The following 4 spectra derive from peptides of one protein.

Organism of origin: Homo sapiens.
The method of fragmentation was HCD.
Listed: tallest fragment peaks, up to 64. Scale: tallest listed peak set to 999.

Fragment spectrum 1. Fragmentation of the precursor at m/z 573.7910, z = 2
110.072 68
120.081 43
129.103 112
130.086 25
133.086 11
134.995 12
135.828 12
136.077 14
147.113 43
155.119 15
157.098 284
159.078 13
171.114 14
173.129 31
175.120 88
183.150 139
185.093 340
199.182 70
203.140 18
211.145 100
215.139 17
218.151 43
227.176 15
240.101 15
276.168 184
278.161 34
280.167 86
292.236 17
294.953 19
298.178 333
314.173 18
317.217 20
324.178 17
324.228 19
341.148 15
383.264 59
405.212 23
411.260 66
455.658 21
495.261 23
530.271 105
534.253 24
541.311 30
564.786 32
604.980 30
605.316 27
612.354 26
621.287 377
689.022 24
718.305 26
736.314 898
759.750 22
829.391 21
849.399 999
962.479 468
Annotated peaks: 175.120 -> y1, 276.168 -> y2, 405.212 -> y3, 534.253 -> y4, 621.287 -> y5, 736.314 -> y6, 849.399 -> y7, 962.479 -> y8, 530.271 -> y9^2+, 185.093 -> b2, 298.178 -> b3, 411.260 -> b4, 718.305 -> y6-H2O, 280.167 -> b3-H2O, 157.098 -> a2, 383.264 -> a4, 564.786 -> precursor-H2O^2+, 183.150 -> int PI-CO, 199.182 -> int IL-CO, 211.145 -> int PI, 227.176 -> int IL, 324.228 -> int PIL
ID: SPILDSEETR
Certainty: 99%
Alternatives: none found

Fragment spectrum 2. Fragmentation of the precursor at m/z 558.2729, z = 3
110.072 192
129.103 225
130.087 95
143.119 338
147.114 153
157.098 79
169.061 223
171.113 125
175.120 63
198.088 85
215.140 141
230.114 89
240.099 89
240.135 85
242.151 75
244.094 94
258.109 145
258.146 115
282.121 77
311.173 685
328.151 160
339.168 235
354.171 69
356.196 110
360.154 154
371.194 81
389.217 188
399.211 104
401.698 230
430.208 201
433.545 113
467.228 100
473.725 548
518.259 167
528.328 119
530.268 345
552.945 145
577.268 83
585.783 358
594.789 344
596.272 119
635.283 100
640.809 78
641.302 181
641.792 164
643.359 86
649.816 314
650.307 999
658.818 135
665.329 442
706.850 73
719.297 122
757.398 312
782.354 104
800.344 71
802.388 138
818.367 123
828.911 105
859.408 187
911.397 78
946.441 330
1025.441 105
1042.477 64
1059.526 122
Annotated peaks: 147.114 -> y1, 389.217 -> y3, 518.259 -> y4, 665.329 -> y5, 802.388 -> y6, 401.698 -> y6^2+, 859.408 -> y7, 430.208 -> y7^2+, 946.441 -> y8, 473.725 -> y8^2+, 1059.526 -> y9, 530.268 -> y9^2+, 594.789 -> y10^2+, 658.818 -> y11^2+, 244.094 -> b3, 129.103 -> y1-H2O, 130.087 -> y1-NH3, 258.146 -> y2-NH3, 585.783 -> y10-H2O^2+, 649.816 -> y11-H2O^2+, 650.307 -> y11-NH3^2+, 706.850 -> y12-NH3^2+, 169.061 -> b2-H2O, 339.168 -> b4-H2O, 467.228 -> b5-H2O, 596.272 -> b6-H2O, 143.119 -> int GL-CO, 171.113 -> int GL, 230.114 -> int QE-CO, 240.099 -> int QE-H2O, 242.151 -> int LQ, 258.109 -> int QE, 282.121 -> int SGH, 356.196 -> int GGLQ, 371.194 -> int LQE, 110.072 -> immonium H
ID: EGGLQELSGHFENQK
Certainty: 99%
Alternatives: none found

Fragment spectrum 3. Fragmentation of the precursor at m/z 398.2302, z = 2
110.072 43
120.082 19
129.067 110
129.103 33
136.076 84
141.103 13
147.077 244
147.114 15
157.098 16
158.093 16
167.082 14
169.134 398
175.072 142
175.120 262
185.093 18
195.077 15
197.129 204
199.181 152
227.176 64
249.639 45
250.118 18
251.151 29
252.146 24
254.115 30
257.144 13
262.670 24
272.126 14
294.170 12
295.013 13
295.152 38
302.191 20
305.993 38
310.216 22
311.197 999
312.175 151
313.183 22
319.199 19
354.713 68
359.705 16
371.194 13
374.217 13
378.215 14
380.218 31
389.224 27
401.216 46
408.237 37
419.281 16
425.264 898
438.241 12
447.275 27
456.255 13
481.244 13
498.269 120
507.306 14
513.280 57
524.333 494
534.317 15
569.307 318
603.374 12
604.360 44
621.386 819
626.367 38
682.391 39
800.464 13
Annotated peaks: 175.120 -> y1, 312.175 -> y2, 425.264 -> y3, 524.333 -> y4, 262.670 -> y4^2+, 621.386 -> y5, 311.197 -> y5^2+, 354.713 -> y6^2+, 175.072 -> b2, 272.126 -> b3, 371.194 -> b4, 158.093 -> y1-NH3, 294.170 -> y2-H2O, 295.152 -> y2-NH3, 408.237 -> y3-NH3, 507.306 -> y4-NH3, 604.360 -> y5-NH3, 254.115 -> b3-H2O, 147.077 -> a2, 389.224 -> precursor-H2O^2+, 157.098 -> int SP-CO, 167.082 -> int SP-H2O, 169.134 -> int PV-CO, 185.093 -> int SP, 197.129 -> int PV, 251.151 -> int LH, 310.216 -> int PVL, 447.275 -> int PVLH, 110.072 -> immonium H
ID: SSPVLHR
Certainty: 99%
Alternatives: none found

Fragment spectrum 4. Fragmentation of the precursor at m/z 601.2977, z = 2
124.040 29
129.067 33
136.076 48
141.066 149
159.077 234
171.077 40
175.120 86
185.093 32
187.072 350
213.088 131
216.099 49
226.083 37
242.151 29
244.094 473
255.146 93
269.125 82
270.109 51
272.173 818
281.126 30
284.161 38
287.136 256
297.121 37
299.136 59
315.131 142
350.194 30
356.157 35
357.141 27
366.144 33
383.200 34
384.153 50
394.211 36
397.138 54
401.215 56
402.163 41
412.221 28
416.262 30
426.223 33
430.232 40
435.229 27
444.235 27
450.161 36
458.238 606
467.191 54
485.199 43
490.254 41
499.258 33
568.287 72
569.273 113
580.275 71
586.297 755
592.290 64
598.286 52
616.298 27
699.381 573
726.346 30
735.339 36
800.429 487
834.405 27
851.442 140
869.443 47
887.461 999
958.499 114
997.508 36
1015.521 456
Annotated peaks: 175.120 -> y1, 272.173 -> y2, 401.215 -> y3, 458.238 -> y4, 586.297 -> y5, 699.381 -> y6, 350.194 -> y6^2+, 800.429 -> y7, 887.461 -> y8, 444.235 -> y8^2+, 958.499 -> y9, 1015.521 -> y10, 187.072 -> b2, 244.094 -> b3, 315.131 -> b4, 402.163 -> b5, 616.298 -> b7, 255.146 -> y2-NH3, 568.287 -> y5-H2O, 569.273 -> y5-NH3, 869.443 -> y8-H2O, 435.229 -> y8-H2O^2+, 997.508 -> y10-H2O, 499.258 -> y10-H2O^2+, 226.083 -> b3-H2O, 297.121 -> b4-H2O, 384.153 -> b5-H2O, 485.199 -> b6-H2O, 598.286 -> b7-H2O, 726.346 -> b8-H2O, 159.077 -> a2, 216.099 -> a3, 287.136 -> a4, 592.290 -> precursor-H2O^2+, 129.067 -> int GA, 242.151 -> int LQ, 430.232 -> int STLQ
ID: GEGASTLQGEPR
Certainty: 99%
Alternatives: none found

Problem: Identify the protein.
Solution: Drebrin (DBN1, Q16643).

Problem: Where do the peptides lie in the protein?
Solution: EGGLQELSGHFENQK (48-62), SSPVLHR (141-147), SPILDSEETR (381-390), GEGASTLQGEPR (483-494).

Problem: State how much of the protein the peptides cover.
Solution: 7% coverage, from 44 of 649 residues.